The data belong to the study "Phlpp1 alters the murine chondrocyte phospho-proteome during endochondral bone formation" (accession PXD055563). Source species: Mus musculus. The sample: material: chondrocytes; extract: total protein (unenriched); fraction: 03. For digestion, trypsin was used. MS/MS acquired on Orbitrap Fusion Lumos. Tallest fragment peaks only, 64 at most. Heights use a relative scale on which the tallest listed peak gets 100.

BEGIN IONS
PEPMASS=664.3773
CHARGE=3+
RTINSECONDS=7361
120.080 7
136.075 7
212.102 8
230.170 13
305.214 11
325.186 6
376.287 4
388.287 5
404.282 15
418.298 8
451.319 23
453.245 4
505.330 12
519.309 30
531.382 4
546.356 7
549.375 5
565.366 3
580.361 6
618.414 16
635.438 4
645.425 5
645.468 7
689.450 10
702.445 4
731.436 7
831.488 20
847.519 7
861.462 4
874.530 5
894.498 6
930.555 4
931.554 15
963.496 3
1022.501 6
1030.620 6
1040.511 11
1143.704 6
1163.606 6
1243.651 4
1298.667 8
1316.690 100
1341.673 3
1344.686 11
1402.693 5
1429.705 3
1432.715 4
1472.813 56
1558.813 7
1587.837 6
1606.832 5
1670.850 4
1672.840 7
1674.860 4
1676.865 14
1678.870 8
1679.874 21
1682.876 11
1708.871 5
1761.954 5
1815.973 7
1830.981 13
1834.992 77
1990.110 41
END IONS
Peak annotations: none made
Putative IDs: no peptide assigned
Neutral mass: 1990.110 Da